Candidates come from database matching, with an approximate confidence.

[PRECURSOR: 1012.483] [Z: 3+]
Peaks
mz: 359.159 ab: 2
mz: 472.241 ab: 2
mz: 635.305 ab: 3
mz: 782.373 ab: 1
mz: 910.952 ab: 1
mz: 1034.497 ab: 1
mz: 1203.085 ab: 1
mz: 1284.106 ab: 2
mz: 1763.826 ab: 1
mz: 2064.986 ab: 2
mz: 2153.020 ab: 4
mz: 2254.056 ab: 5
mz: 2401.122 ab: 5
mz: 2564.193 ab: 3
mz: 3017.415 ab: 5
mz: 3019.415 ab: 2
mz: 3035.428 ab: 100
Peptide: ESAAIYFTSGTSGPPK[Lactyl]MAEHSHC[Carbamidomethyl]SLGIK
Probability correct: 0.30
Neutral mass: 3034.427 Da
Peaks accounted for: b4 359.159; b5 472.241; b6 635.305; b7 782.373; y16++ 910.952; y20 2153.020; y21 2254.056; y22 2401.122; y23 2564.193; prec 3035.428

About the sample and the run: Organism(s): Mus musculus. The study asks whether protein lactylation drives the transition from acute kidney injury to chronic kidney disease in mice. Severe and moderate ischemic AKI models (35 or 25 min bilateral renal ischemia) were compared, and the lactylome of kidney tissue was profiled over time after injury. Sample conditions: material: kidney. Proteins were subjected to digestion with trypsin. Data were collected on timsTOF Pro. The peak lists were processed by MaxQuant, which moves fragments of known charge to their 1+ m/z.